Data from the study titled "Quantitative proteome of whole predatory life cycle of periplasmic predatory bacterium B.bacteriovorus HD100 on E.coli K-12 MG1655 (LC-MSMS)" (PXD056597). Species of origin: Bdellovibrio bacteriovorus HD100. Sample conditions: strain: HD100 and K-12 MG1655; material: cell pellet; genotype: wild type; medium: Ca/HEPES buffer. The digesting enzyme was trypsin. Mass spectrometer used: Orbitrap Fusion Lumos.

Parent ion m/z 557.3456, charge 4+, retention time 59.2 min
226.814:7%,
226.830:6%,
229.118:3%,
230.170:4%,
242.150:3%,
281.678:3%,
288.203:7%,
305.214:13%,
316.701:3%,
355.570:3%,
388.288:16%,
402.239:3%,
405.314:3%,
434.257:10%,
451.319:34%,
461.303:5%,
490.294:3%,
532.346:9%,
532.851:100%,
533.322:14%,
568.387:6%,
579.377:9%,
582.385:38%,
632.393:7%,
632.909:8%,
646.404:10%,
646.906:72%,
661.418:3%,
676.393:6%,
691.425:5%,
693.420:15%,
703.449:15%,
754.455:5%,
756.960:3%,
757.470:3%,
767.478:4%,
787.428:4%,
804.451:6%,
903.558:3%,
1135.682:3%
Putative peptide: (tmtpro)-EVVK(tmtpro)VELQNQK(tmtpro) (confident, 99%)
Share of listed intensity explained: 75% | Organism: Bdellovibrio bacteriovorus | Precursor neutral mass: 2225.353 Da | Order not shown by the fragments: none
Ion assignments: 532.851: b4++; 646.906: b6++; 582.385: b5++; 451.319: y1+; 703.449: b7++; 693.420: y3+; 533.322: b2+; 305.214: tag ion; 434.257: b1+; 579.377: y2+; 632.393: b3+; 676.393: y3-NH3+; 804.451: y4-NH3+; 767.478: b8++; 661.418: int. K(tmtpro)VE; 281.678: y2-NH3++; 242.150: int. LQ; 229.118: int. VE